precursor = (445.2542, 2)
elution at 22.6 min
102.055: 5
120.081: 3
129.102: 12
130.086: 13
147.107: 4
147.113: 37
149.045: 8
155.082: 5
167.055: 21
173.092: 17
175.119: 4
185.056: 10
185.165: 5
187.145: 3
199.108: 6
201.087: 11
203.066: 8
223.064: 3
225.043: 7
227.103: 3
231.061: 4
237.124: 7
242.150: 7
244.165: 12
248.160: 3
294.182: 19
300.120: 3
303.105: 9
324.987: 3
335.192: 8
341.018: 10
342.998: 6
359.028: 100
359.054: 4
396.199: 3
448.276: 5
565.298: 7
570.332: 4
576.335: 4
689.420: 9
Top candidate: AELQISTK, 99%
Modifications: none
Error: +2.5 ppm
Cleavages seen: 6 of 7
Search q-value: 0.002
Observed mass: 888.494 Da
Order not fixed by the main ion series: A1-E2
Ions assigned: 147.113 y1; 248.160 y2; 335.192 y3; 448.276 y4; 576.335 y5; 689.420 y6; 201.087 b2; 129.102 y1-18; 130.086 y1-17; 173.092 a2; 102.055 imm E

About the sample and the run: The sample was sourced from Homo sapiens. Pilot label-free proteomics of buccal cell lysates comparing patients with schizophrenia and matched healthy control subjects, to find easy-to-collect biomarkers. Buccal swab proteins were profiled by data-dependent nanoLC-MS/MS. Recorded for this sample: material: buccal epithelial cells; clinical group: healthy control. Proteins were digested with trypsin. The instrument in this experiment was Q Exactive HF-X; ions were fragmented by HCD.